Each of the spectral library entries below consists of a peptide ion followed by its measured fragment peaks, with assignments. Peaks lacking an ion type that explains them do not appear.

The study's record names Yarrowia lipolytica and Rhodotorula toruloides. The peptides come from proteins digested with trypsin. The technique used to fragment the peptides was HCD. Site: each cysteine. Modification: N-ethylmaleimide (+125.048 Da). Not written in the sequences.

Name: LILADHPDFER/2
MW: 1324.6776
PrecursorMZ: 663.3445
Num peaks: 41
110.071 5 imm H
175.119 17 y1+
185.128 1 internal LA
199.180 51 a2+
213.086 2 internal PD
227.175 44 b2+
253.092 2 internal DH
298.212 3 internal ILA
300.155 8 internal LAD
304.161 2 y2+
324.129 3 internal ADH
340.259 13 b3+
391.680 2 y6-H2O++
400.688 13 y6++
411.295 4 b4+
413.239 2 internal ILAD
437.215 5 internal LADH
451.230 52 y3+
458.201 6 y7++
484.715 2 y8-H2O++
489.197 3 internal PDFE
493.720 24 y8++
526.322 5 b5+
541.257 4 y9-H2O++
549.225 2 y4-NH3+
550.262 100 y9++
566.255 5 y4+
597.802 2 y10-H2O++
606.803 21 y10++
645.296 2 y5-H2O+
646.281 10 y5-NH3+
654.340 14 precursor-H2O++
782.359 2 y6-H2O+
800.366 55 y6+
875.461 7 b8+
915.392 27 y7+
986.427 46 y8+
1081.502 2 y9-H2O+
1082.491 3 y9-NH3+
1099.510 63 y9+
1151.572 7 b10+
Assignment confidence: 0.99

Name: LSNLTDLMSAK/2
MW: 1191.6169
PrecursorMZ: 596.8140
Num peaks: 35
129.101 4 y1-H2O+
147.113 3 y1+
173.127 22 a2+
183.112 4 b2-H2O+
200.138 13 y2-H2O+
201.122 28 b2+
202.081 7 internal SN
215.138 4 internal LT
218.149 4 y2+
228.133 4 internal NL
229.117 4 internal DL
287.170 2 a3+
297.154 11 b3-H2O+
305.181 14 y3+
315.165 27 b3+
400.254 10 a4+
428.250 5 b4+
436.222 10 y4+
487.752 7 y9-H2O++
488.242 2 y9-NH3++
496.758 4 y9++
531.263 4 y10-H2O++
549.306 10 y5+
587.810 8 precursor-H2O++
644.320 3 b6+
664.333 27 y6+
747.367 3 y7-H2O+
765.380 100 y7+
878.465 31 y8+
888.447 5 b8+
975.482 7 b9+
992.507 55 y9+
1061.527 8 y10-H2O+
1062.513 11 y10-NH3+
1079.539 48 y10+
Assignment confidence: 0.99

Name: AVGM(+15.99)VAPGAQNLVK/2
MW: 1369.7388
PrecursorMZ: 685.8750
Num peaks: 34
143.117 7 a2+
147.112 4 y1+
171.112 3 b2+
205.063 15 internal GM(+15.99)
219.115 2 internal M(+15.99)V-CO
228.133 10 b3+
246.181 2 y2+
247.110 2 internal M(+15.99)V
304.131 15 internal VGM(+15.99)
311.171 3 b4-CH4SO+
318.147 2 internal M(+15.99)VA
347.174 3 a4+
354.176 3 internal PGAQ
375.169 24 b4+
410.239 6 b5-CH4SO+
413.742 3 y8++
468.219 2 internal PGAQN
473.308 3 y4+
474.237 8 b5+
481.276 10 b6-CH4SO+
517.280 5 a6+
545.275 8 b6+
581.303 6 internal PGAQNL
601.367 2 y5+
653.876 9 precursor-CH4SO++
672.400 2 y6+
729.425 4 y7+
809.454 3 y8-NH3+
826.476 100 y8+
880.484 2 y9-NH3+
897.512 43 y9+
996.581 17 y10+
1136.639 3 y12-CH4SO+
1200.637 6 y12+
Assignment confidence: 0.99